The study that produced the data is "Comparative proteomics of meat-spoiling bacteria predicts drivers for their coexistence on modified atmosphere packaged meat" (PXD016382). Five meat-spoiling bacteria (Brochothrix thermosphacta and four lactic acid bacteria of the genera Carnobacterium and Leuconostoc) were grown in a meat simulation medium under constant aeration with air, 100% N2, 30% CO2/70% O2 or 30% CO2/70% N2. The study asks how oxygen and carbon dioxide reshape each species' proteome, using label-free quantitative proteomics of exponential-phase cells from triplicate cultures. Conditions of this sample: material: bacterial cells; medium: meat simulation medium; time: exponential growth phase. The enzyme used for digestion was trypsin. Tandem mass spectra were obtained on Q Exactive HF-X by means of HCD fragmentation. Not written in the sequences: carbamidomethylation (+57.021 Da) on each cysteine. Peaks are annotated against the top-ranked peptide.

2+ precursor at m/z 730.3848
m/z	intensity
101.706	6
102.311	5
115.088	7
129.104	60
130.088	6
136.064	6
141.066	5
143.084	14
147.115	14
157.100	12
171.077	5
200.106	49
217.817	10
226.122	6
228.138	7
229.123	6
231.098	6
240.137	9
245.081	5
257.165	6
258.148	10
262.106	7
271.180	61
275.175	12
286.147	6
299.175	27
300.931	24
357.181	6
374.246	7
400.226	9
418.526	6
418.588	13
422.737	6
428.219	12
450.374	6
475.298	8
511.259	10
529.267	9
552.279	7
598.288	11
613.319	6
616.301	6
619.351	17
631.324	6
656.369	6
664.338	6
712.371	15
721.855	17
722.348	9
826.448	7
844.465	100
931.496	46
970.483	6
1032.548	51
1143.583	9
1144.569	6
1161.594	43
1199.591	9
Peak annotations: 147.115 y1 +K, 275.175 y2 +Q, 374.246 y3 +V, 475.298 y4 +T, 619.351 y6 +GS, 844.465 y8 +PQ, 422.737 y8 2+, 931.496 y9 +S, 1032.548 y10 +T, 1161.594 y11 +E, 143.084 b2 +AA, 200.106 b3 +G, 299.175 b4 +V, 428.219 b5 +E, 529.267 b6 +T, 616.301 b7 +S, 129.104 y1-H2O, 130.088 y1-NH3, 257.165 y2-H2O, 258.148 y2-NH3, 826.448 y8-H2O, 1143.583 y11-H2O, 1144.569 y11-NH3, 511.259 b6-H2O, 598.288 b7-H2O, 115.088 a2, 271.180 a4, 400.226 a5, 157.100 internal-GV, 226.122 internal-PQ, 228.138 internal-VQ, 229.123 internal-VE, 357.181 internal-AGVE
Peptide: AAGVETSPQGSTVQK - 0.99
Mods: none; Error: +16.2 ppm; Bond coverage: 11 of 14; Observed mass: 1458.755 Da